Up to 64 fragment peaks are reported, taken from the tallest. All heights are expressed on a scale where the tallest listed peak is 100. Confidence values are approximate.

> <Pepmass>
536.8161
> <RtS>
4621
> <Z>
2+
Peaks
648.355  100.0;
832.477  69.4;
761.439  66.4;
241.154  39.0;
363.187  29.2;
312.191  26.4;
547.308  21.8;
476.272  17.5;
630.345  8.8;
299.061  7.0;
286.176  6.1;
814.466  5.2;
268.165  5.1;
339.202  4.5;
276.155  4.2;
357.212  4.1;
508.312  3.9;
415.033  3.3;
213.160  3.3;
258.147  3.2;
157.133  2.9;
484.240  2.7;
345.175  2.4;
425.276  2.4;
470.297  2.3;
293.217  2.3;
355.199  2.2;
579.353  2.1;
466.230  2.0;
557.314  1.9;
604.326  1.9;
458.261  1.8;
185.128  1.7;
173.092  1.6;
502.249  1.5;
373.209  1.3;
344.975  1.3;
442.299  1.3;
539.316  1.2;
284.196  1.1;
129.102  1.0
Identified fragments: y1-H2O = 129.102, internal AI-CO = 157.133, internal TA = 173.092, internal AI = 185.128, a2 = 213.160, b2 = 241.154, y2-H2O = 258.147, internal AIT-H2O = 268.165, y2 = 276.155, a3 = 284.196, internal AIT = 286.176, b3 = 312.191, y3-H2O = 345.175, internal AITA = 357.212, y3 = 363.187, internal TALS = 373.209, b4 = 425.276, y4-H2O = 458.261, y4 = 476.272, b5-H2O = 508.312, y5 = 547.308, b6-H2O = 579.353, y6-H2O = 630.345, y6 = 648.355, y7 = 761.439, y8-H2O = 814.466, y8 = 832.477
Proposed sequence: [Formyl]-IVAITALSEK
Match confidence: fair, 80%
Also possible: other - speculative, 20%
Neutral mass: 1071.618 Da

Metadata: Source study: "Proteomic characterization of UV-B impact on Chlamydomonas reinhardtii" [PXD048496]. Sample: Chlamydomonas reinhardtii. The study examines how UV-B exposure changes the proteome of the green alga Chlamydomonas reinhardtii, with attention to photoprotection and light-harvesting complex proteins. Cells were exposed to UV-B or kept under a UV-B-blocking filter, both under dim white light, for 16 h, in three biological replicates each. Recorded for this sample: material: cells, membrane-enriched pellet; treatment: UV-B; time: 16 h; medium: High Salt Medium. Proteins were cut into peptides with trypsin. For these measurements the instrument was Q Exactive HF.